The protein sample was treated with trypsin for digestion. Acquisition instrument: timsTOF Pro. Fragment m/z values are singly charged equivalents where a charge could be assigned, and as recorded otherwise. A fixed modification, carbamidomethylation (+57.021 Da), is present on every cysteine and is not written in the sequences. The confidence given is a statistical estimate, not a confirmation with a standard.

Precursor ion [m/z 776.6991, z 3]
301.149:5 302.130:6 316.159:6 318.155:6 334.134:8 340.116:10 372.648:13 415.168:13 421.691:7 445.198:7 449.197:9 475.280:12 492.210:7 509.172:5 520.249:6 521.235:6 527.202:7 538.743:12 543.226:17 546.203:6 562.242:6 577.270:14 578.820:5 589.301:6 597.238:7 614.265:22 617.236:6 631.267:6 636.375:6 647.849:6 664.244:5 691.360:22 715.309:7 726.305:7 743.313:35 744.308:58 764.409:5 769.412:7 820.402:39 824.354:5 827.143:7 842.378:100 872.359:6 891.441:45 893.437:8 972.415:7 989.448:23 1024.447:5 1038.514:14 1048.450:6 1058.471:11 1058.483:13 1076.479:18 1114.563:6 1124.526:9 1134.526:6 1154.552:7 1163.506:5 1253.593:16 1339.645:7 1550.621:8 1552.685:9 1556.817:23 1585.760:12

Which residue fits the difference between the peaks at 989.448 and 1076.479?
They sit 87.031 apart, and that matches serine (S) (residue mass 87.032).

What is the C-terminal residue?
K = lysine.

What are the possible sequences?
NHYQAEVFSVN(+0.98)FAESEEAKK
Confidence: confident, 98%

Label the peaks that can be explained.
m/z 475.280: y4
m/z 691.360: y6 +SE
m/z 820.402: y7 +E
m/z 891.441: y8 +A
m/z 1038.514: y9 +F
m/z 577.270: y10^2 +N(+0.98)
m/z 1339.645: y12 +SV
m/z 1585.760: y14 +VF
m/z 893.437: y16^2 +AE
m/z 415.168: b3 +NHY
m/z 543.226: b4 +Q
m/z 614.265: b5 +A
m/z 743.313: b6 +E
m/z 842.378: b7 +V
m/z 421.691: b7^2
m/z 989.448: b8 +F
m/z 1076.479: b9 +S
m/z 538.743: b9^2
m/z 597.238: b5-17
m/z 824.354: b7-18
m/z 972.415: b8-17
m/z 1058.471: b9-18
m/z 715.309: a6
m/z 492.210: internal YQAE

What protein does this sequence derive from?
Alpha-1-antitrypsin 1-1 (Serpina1a, P07758), residues 154 to 173 (not unique: other genes encoding it, 4).

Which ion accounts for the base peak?
The peak at m/z 842.378 is the ion b7, which here means the first 7 residues (NHYQAEV), charge 1+.

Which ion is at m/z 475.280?
That peak, m/z 475.280, is y4: the last 4 residues (EAKK), charge 1+.

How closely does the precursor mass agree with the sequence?
m/z (calc) = 776.6975; error = +2.1 ppm.